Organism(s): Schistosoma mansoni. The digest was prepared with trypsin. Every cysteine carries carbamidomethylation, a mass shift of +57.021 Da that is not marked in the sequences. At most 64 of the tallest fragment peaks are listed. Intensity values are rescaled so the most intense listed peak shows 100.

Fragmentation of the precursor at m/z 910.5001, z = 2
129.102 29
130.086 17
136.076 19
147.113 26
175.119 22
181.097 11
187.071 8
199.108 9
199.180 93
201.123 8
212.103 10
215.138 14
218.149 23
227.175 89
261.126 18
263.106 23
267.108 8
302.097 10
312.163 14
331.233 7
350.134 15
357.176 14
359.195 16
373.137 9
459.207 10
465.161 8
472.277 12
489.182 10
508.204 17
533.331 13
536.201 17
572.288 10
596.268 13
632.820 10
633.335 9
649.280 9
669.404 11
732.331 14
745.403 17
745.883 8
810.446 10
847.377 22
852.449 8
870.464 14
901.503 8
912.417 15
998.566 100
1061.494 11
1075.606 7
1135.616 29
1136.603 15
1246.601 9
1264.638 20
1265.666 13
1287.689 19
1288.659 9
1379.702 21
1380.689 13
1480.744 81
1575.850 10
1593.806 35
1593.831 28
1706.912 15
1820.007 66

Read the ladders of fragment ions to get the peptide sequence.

The precursor, m/z 910.5001 with charge state 2+, has neutral mass 1818.986 Da.

y ladder, read from the C-terminal end, beginning with water plus a proton (19.018):
y1 147.113: +128.095 = K
y2 218.149: +71.036 = A
y3 331.233: +113.084 = L/I
y5 533.331: +202.098 = possibly T + T
y7 745.403: +212.072 = a gap consistent with D + P
y8 901.503: +156.100 = R
y9 998.566: +97.063 = P
y10 1135.616: +137.050 = H
y12 1379.702: +244.086 = a gap consistent with D + E, or M(+15.99) + P
y13 1480.744: +101.042 = T
y14 1593.831: +113.087 = L/I
y15 1706.912: +113.081 = L/I
Subtract the last y ion from the whole peptide (MH+): 113.08 = L/I

In the b series, reading runs from the N-terminus and begins at a proton (1.007):
b2 227.175: +226.168 = possibly L/I + L/I
b(n) 1075.606: +848.431 = unidentified residues
b(n) 1287.689: +212.083 = a gap consistent with D + P

These singly charged ions give only part of the sequence: LLLT{244.086}HPR{212.083}{202.098}LAK. L is written for L/I.

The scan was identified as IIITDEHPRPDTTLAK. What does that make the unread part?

244.086 Da is DE, whose residues add up to 244.070.
212.083 Da is PD, whose residues add up to 212.080.
202.098 Da is TT, whose residues add up to 202.095.
Calculated mass 1818.984 Da; observed 1818.986 Da.

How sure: 99%
Assigned peaks: 147.11 y1 | 218.15 y2 | 331.23 y3 | 533.33 y5 | 745.40 y7 | 901.50 y8 | 998.57 y9 | 1135.62 y10 | 1379.70 y12 | 1480.74 y13 | 1593.83 y14 | 1706.91 y15 | 227.18 b2 | 1075.61 b9 | 1287.69 b11 | 129.10 y1-H2O | 130.09 y1-NH3 | 201.12 y2-NH3 | 199.18 a2 | 1820.01 precursor | 215.14 int IT | 267.11 int EH | 459.21 int ITDE